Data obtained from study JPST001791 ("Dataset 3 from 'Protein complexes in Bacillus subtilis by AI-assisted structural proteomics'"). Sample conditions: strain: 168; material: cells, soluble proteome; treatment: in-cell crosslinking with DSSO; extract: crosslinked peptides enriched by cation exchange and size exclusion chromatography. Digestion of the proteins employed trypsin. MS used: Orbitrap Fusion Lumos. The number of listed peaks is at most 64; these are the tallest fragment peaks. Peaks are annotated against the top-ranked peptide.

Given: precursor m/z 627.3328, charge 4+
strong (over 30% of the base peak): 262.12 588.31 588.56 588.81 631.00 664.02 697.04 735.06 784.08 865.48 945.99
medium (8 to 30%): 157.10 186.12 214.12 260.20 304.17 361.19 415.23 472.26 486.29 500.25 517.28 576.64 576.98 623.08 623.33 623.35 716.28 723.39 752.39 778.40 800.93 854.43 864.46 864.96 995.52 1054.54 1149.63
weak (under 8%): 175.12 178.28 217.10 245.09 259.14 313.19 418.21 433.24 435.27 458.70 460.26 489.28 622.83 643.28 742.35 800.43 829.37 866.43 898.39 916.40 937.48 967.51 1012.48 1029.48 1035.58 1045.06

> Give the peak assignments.
260.20 is y2, 486.29 is y4, 623.35 is y5, 752.39 is y6, 865.48 is y7, 433.24 is y7 2+, 1035.58 is y9, 1149.63 is y10, 800.43 is y14 2+, 864.46 is y16 2+, 576.64 is y16 3+, 945.99 is y17 2+, 631.00 is y17 3+, 995.52 is y18 2+, 664.02 is y18 3+, 1045.06 is y19 2+, 697.04 is y19 3+, 735.06 is y20 3+, 784.08 is y21 3+, 588.31 is y21 4+, 157.10 is b2, 304.17 is b3, 418.21 is b4, 517.28 is b5, 723.39 is y13-NH3 2+, 937.48 is y17-NH3 2+, 500.25 is b5-NH3, 489.28 is a5, 622.83 is precursor-H2O 4+, 623.08 is precursor-NH3 4+, 186.12 is int(NV-CO), 214.12 is int(NV), 262.12 is int(FN), 313.19 is int(NVV), 361.19 is int(VFN), 460.26 is int(VFNV), 576.98 is y16 3+ isotope, 588.56 is y21 4+ isotope, 588.81 is y21 4+ 2nd isotope, 623.33 is precursor-NH3 4+ isotope, 800.93 is y14 2+ isotope, 864.96 is y16 2+ isotope

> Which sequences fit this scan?
GVFNVVYGAHDVVNGILEHPEIK (prob. 99%)